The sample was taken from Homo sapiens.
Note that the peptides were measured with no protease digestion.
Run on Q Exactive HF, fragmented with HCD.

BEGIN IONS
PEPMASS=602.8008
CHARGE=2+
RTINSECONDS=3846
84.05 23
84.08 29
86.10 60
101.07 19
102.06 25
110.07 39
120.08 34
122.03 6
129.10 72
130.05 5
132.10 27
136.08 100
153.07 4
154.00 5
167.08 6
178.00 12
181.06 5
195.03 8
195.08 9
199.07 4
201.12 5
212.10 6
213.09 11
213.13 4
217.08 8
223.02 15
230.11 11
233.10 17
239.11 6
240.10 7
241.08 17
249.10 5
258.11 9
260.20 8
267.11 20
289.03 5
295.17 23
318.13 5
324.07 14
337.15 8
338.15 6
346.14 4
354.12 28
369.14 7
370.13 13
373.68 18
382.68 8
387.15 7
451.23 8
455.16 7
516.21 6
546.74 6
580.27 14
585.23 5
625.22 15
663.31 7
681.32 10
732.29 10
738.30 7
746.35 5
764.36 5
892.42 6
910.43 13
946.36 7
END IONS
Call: HEALETTQYL [high]
Calculated monoisotopic mass: 1203.5772 Da | Error: +8.2 ppm | Share of listed intensity explained: 46% | From protein: Collagen alpha-2(VI) chain (COL6A2, P12110) | Measured neutral mass: 1203.587 Da
Fragment assignments: 84.05 -> Imm-E-H2O | 86.10 -> Imm-L/I | 101.07 -> Imm-Q | 102.06 -> Imm-E | 110.07 -> Imm-H | 132.10 -> y1 | 136.08 -> Imm-Y | 239.11 -> a2 | 249.10 -> b2-H2O | 267.11 -> b2 | 295.17 -> y2 | 338.15 -> b3 | 382.68 -> b7-H2O++ | 451.23 -> b4 | 580.27 -> b5 | 663.31 -> b6-H2O | 681.32 -> b6 | 764.36 -> b7-H2O | 892.42 -> b8-H2O | 910.43 -> b8